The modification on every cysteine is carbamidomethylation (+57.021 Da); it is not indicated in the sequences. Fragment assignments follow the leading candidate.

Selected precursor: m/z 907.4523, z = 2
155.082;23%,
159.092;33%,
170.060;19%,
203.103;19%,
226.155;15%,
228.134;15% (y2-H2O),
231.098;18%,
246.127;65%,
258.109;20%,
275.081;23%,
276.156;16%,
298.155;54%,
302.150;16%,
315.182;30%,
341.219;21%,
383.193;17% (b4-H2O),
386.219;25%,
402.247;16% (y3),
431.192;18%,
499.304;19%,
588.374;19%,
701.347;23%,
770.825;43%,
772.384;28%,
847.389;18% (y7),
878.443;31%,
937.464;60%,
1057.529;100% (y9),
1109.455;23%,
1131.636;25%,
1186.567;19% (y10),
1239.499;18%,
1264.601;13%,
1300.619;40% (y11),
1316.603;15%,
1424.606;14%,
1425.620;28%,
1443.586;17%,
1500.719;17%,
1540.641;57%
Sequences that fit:
- AVTELNEPLSNEDRNL	strong
Formula: C75H124N22O30
Mass error: +2.6 ppm
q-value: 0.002
From protein: 14-3-3 protein eta (Ywhah, P68510)
Location: 29-44

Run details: No protease digestion was performed before the peptides were measured. Acquired on Q Exactive.